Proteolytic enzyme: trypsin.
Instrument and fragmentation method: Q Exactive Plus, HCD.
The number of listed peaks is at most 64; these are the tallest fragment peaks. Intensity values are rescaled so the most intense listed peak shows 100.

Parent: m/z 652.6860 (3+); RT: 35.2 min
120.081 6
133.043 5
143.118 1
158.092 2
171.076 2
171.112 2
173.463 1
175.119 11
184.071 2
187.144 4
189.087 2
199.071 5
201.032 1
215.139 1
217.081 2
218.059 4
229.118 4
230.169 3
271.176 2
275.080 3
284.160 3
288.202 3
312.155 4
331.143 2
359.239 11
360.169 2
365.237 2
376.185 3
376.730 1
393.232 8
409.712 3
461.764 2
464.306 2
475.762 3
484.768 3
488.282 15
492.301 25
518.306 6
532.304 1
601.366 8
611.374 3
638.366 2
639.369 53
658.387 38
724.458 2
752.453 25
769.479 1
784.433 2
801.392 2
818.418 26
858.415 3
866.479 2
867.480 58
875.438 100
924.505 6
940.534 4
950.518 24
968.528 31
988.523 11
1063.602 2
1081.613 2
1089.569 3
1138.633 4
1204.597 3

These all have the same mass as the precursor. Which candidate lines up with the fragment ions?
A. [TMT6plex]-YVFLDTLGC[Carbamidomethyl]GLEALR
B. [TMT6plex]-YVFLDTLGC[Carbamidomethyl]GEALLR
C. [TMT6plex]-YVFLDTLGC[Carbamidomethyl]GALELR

A.

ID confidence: very strong, 99%
Fragment annotation:
- y1, 175.119
- y2, 288.202
- y3, 359.239
- y4, 488.282
- y5, 601.366
- y6, 658.387
- y7, 818.418
- y7++, 409.712
- y8, 875.438
- y9, 988.523
- y10, 1089.569
- y11, 1204.597
- b1, 393.232
- b2, 492.301
- b3, 639.369
- b4, 752.453
- b5, 867.480
- b6, 968.528
- b7, 1081.613
- b8, 1138.633
- y1-NH3, 158.092
- y2-NH3, 271.176
- y7-NH3, 801.392
- y8-NH3, 858.415
- b6-H2O, 950.518
- b7-H2O, 1063.602
- a1, 365.237
- a2, 464.306
- a3, 611.374
- a4, 724.458
- a6, 940.534
- int LG-CO, 143.118
- int LG, 171.112
- int TL-CO, 187.144
- int DT-CO, 189.087
- int DT-H2O, 199.071
- int TL, 215.139
- int DT, 217.081
- int GC[Carbamidomethyl], 218.059
- int LD, 229.118
- int GC[Carbamidomethyl]G, 275.080
- int LGC[Carbamidomethyl], 331.143
- int FLD, 376.185
- imm F, 120.081
- imm C(cam), 133.043
- cleaved tag, 230.169